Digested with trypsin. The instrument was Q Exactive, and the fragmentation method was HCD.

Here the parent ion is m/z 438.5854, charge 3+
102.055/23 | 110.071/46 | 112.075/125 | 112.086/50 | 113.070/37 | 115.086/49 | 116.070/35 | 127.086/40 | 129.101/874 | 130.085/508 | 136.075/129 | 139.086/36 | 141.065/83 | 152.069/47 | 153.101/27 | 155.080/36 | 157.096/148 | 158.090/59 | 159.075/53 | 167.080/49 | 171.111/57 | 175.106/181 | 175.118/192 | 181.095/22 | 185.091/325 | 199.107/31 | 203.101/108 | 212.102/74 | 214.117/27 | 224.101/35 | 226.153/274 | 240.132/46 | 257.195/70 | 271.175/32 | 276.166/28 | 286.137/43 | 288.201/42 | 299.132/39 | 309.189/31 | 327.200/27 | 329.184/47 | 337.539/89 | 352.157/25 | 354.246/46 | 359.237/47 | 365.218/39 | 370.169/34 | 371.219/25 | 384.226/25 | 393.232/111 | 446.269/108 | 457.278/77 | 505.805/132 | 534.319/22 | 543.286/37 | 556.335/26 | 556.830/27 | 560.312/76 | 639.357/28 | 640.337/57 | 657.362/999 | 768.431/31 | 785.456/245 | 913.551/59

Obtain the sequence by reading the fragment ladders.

Precursor at m/z 438.5854 and 3+, hence neutral mass 1312.734 Da.

y-ion ladder, read starting at the C-terminus, from H2O plus a proton (19.018):
y1 175.118: +156.100 = R
y2 288.201: +113.083 = L/I
y3 359.237: +71.036 = A
y4 446.269: +87.032 = S
y5 560.312: +114.043 = N
y6 657.362: +97.050 = P
y7 785.456: +128.094 = K
y8 913.551: +128.095 = K
Last y ion to MH+: 400.19 = a gap that this step does not resolve

Reading, N- to C-terminus: <gap 400.19>KKPNSALR (unresolved stretches are given as masses). L stands for leucine or isoleucine, which have the same mass.

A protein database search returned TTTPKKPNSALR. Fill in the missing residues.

TTTP weighs 400.196, for the gap of 400.19.
Total: 1312.746 Da calculated, 1312.734 Da from the precursor.

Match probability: 99%
Explained peaks: 112.086 (imm R-NH3); 141.065 (internal-SA-H2O); 158.090 (y1-NH3); 159.075 (internal-SA); 171.111 (internal-TP-CO); 175.106 (a2); 175.118 (y1); 181.095 (internal-TP-H2O); 185.091 (b2-H2O); 199.107 (internal-TP); 203.101 (b2); 212.102 (internal-PN); 226.153 (internal-PK); 257.195 (internal-KK); 271.175 (y2-NH3); 286.137 (b3-H2O); 288.201 (y2); 299.132 (internal-PNS); 309.189 (internal-TPK-H2O); 327.200 (internal-TPK); 329.184 (y6++); 337.539 (y9+++); 354.246 (internal-PKK); 359.237 (y3); 370.169 (internal-PNSA); 371.219 (y10+++); 384.226 (y7-H2O++); 393.232 (y7++); 446.269 (y4); 457.278 (y8++); 505.805 (y9++); 543.286 (y5-NH3); 560.312 (y5); 639.357 (y6-H2O); 640.337 (y6-NH3); 657.362 (y6); 768.431 (y7-NH3); 785.456 (y7); 913.551 (y8)